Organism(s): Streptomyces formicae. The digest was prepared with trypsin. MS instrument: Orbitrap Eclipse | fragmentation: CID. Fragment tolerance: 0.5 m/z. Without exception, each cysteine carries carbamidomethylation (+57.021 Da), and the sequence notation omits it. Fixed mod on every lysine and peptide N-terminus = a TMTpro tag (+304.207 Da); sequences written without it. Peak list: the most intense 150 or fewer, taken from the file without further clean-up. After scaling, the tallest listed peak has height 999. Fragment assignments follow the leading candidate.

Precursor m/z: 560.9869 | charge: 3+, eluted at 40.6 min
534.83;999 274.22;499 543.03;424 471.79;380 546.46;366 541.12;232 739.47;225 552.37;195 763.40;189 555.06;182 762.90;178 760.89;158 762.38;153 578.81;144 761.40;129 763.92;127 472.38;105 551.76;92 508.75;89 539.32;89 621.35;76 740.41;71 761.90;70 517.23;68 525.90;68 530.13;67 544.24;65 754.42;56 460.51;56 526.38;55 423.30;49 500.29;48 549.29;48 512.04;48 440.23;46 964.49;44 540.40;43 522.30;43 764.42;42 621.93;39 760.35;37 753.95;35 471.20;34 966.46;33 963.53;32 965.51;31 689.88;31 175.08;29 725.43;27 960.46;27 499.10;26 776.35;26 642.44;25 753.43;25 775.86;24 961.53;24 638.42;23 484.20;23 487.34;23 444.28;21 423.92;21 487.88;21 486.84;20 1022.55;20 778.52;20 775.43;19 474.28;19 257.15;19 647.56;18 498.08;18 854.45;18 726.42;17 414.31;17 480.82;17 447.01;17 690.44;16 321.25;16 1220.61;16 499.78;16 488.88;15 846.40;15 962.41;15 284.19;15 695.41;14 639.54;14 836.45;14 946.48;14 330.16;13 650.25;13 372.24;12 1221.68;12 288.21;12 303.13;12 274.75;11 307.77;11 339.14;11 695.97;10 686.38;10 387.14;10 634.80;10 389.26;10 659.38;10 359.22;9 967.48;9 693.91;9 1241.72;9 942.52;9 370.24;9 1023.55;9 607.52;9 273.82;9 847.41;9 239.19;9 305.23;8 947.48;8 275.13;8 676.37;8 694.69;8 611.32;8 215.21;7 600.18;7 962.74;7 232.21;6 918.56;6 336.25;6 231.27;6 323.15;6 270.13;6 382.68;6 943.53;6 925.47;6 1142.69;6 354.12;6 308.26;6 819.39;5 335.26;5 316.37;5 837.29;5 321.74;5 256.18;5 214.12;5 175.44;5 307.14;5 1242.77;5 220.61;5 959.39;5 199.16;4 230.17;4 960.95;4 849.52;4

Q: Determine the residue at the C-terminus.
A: It is arginine (R).

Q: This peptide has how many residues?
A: A total of 13 residues.

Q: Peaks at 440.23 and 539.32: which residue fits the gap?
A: Observed 99.09, residue mass 99.07, matched to valine (V).

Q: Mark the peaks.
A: 175.08: y1, 440.23: y4, 539.32: y5, 638.42: y6, 512.04: y10++, 471.79: b6++, 689.88: b10++, 725.43: b11++, 753.95: b12++, 423.30: y4-NH3, 642.44: b3-NH3, 739.47: y7 or b4-NH3, 555.06: parent-H2O+++

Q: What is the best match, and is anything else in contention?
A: RPTPADTVVHAGR
Confidence in the match: 0.99

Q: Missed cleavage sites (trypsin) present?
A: No missed sites.

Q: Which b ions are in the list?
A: b6, b10, b11 and b12.

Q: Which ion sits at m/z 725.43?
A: m/z 725.43: b11++, the first 11 residues (RPTPADTVVHA), charge 2+.